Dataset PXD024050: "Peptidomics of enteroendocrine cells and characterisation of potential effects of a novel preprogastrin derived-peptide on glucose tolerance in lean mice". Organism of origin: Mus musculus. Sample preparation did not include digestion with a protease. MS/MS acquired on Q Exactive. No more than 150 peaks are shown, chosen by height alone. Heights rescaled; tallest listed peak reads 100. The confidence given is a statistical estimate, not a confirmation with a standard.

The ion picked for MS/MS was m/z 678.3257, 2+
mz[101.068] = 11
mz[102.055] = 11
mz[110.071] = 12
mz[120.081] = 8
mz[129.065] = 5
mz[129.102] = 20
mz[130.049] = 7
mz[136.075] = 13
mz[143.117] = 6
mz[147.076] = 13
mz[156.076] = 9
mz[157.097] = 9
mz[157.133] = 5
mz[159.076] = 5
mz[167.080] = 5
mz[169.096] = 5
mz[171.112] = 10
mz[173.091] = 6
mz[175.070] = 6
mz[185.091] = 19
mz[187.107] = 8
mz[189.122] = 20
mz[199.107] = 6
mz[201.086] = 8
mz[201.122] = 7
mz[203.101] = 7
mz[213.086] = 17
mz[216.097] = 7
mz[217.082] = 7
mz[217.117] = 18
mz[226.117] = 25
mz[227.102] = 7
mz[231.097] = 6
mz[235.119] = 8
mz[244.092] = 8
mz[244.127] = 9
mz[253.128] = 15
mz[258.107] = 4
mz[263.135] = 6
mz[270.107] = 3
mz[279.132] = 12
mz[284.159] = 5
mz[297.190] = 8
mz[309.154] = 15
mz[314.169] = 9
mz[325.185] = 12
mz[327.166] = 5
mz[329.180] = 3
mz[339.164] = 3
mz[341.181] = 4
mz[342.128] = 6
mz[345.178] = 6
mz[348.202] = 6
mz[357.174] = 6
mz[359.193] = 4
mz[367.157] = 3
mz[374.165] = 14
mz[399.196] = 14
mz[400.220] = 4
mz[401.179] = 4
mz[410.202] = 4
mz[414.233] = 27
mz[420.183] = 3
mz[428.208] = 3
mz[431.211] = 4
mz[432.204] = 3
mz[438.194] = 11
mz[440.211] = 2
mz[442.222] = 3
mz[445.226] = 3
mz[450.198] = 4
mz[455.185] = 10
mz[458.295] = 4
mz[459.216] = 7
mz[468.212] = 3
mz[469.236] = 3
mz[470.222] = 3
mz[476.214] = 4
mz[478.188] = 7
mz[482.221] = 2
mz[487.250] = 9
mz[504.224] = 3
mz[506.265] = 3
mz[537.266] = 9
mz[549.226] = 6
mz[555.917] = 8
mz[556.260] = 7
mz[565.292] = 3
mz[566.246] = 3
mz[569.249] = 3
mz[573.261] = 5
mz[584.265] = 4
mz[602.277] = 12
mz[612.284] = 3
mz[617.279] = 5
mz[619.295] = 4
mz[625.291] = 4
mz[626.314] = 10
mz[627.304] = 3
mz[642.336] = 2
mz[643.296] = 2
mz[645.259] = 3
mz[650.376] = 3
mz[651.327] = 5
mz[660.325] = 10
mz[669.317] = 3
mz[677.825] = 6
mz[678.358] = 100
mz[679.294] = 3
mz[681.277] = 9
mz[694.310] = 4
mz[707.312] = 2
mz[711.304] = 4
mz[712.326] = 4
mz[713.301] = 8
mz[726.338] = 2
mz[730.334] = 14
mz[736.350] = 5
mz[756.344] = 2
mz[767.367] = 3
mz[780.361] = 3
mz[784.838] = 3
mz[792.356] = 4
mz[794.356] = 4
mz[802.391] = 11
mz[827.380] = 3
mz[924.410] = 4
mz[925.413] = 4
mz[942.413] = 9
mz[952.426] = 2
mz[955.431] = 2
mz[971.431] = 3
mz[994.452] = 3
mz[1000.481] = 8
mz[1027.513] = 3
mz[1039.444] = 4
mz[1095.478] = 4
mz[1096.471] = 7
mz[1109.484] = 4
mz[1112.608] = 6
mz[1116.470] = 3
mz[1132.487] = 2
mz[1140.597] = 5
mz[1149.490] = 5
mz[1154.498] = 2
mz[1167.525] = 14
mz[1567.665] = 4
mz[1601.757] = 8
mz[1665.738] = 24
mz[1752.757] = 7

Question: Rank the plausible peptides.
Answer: SSAQLDQPDPGAVA, probability 0.99

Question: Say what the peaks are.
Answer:
a2	147.076
y2-18	171.112
b2	175.070
y2	189.122
int. PGA	226.117
int. DPG	270.107
int. PGAV	325.185
int. QLD	357.174
int. PDPG	367.157
b4	374.165
int. SAQL	400.220
y5	414.233
int. QPDP	438.194
b5-18	469.236
b5-17	470.222
b5	487.250
int. PDPGAV	537.266
b6-18	584.265
b6	602.277
y7	626.314
precursor-18(2+)	669.317
b7-18	712.326
b7-17	713.301
b7	730.334
b8	827.380
b9-18	924.410
b9-18 iso1	925.413
b9	942.413
b12	1167.525

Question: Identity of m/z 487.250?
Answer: m/z 487.250 is due to b5, that is, the first 5 residues (SSAQL), charge 1+.